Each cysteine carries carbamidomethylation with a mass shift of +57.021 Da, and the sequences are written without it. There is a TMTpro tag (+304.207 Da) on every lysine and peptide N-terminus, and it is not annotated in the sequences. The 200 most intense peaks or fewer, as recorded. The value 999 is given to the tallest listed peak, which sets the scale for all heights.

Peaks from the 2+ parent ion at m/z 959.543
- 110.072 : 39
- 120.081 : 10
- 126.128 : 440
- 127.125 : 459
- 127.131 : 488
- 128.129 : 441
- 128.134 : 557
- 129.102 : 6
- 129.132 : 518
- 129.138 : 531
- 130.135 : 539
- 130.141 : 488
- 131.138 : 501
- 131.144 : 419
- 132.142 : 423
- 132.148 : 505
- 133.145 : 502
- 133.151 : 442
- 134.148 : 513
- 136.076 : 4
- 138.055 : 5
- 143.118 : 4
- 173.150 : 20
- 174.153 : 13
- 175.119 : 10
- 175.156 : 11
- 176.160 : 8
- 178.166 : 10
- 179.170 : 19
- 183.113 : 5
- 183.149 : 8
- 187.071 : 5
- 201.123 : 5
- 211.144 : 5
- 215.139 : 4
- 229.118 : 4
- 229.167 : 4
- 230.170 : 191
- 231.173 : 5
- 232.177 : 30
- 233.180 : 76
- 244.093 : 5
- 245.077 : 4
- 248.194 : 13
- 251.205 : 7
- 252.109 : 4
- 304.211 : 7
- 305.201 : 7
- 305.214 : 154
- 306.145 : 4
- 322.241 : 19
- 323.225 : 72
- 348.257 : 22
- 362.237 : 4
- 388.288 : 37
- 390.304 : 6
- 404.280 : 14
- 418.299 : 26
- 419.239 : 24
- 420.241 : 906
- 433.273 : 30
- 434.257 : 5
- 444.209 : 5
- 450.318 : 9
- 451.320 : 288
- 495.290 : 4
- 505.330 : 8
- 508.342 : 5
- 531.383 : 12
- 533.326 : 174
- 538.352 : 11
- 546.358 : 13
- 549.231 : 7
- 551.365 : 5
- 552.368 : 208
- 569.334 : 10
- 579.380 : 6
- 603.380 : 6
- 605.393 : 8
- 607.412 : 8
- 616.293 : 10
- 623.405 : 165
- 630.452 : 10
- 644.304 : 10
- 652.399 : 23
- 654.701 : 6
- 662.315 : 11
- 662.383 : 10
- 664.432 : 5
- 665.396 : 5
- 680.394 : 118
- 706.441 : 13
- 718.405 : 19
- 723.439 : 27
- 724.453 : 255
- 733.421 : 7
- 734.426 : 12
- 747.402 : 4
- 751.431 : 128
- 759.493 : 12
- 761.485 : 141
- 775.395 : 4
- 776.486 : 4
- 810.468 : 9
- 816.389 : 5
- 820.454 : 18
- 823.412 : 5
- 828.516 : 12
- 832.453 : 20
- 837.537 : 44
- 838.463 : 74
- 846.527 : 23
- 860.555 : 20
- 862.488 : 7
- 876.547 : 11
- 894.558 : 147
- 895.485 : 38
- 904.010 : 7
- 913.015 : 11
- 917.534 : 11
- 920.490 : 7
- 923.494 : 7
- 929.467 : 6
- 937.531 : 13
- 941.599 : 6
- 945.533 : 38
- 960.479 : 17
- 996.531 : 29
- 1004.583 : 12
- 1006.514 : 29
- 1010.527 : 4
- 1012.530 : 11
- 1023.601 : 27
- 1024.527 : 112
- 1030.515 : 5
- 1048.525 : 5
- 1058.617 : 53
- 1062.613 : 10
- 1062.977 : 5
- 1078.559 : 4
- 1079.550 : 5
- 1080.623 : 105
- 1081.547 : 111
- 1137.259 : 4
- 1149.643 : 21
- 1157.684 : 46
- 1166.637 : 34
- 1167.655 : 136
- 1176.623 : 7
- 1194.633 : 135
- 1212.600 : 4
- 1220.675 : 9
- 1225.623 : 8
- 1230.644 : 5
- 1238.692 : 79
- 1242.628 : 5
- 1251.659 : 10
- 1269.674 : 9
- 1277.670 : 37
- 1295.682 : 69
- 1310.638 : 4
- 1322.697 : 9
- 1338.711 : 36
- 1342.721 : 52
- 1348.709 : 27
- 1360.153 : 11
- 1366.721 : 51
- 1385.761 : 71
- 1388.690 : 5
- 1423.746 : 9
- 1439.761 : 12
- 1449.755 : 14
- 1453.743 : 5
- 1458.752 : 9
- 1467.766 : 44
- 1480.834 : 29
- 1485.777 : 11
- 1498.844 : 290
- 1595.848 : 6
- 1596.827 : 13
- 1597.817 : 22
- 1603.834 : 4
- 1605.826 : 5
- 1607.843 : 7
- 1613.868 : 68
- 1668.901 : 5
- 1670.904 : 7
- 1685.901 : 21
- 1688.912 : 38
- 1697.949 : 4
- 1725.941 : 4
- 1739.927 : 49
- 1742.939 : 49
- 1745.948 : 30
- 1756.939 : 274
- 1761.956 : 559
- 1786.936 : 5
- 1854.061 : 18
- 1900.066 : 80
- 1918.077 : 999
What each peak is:
1918.08	parent
420.24	b(1)
128.13	reporter
130.14	reporter
129.14	reporter
129.13	reporter
134.15	reporter
132.15	reporter
133.15	reporter
131.14	reporter
130.14	reporter
127.13	reporter
127.13	reporter
133.15	reporter
128.13	reporter
126.13	reporter
132.14	reporter
131.14	reporter
1498.84	y(12)
451.32	y(1)
724.45	y(4)
552.37	y(2)
533.33	b(2)
623.41	y(3)
305.21	whole tag
894.56	y(6)
1167.66	y(9)
1194.63	b(9)
751.43	b(4)
680.39	b(3)
1024.53	b(7)
1081.55	b(8)
1080.62	y(8)
1238.69	y(10)
838.46	b(5)
1385.76	y(11)
1295.68	b(10)
1366.72	b(11)
837.54	y(5)
1467.77	b(12)
895.49	b(6)
1277.67	b(10)-18
1166.64	a(9)
996.53	a(7)
1006.51	b(7)-18
1480.83	y(12)-18
1023.60	y(7)
1348.71	b(11)-18
723.44	a(4)
652.40	a(3)
1149.64	y(9)-18
820.45	b(5)-18
1449.76	b(12)-18
706.44	y(4)-18
1439.76	a(12)
876.55	y(6)-18
120.08	imm F
1062.61	y(8)-18
662.38	b(3)-18
810.47	a(5)
1220.68	y(10)-18
605.39	y(3)-18
505.33	a(2)
733.42	b(4)-18
1176.62	b(9)-18
187.07	internal GE
244.09	internal GEG
306.15	internal FAS
215.14	internal IT
Candidates:
1. N[Deamidated]LFASGEGITATK (confidence 0.99)
Modifications: deamidation on N1
Chemical formula: C73[13C]14H142N16[15N]4O27
Calculated mass: 1917.0704 Da
Bond coverage: 12 of 12
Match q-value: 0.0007
Protein's organism: Python bivittatus
Order not shown by the fragments: none

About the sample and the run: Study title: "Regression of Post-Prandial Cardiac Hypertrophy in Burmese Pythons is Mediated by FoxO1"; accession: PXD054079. Organism(s): Python bivittatus. The sample: material: heart ventricle tissue; mixed: pooled feeding timepoints (TMT multiplex). Cleavage enzyme: trypsin. The instrument in this experiment was Q Exactive HF-X. The peak lists were processed by MaxQuant, which moves fragments of known charge to their 1+ m/z.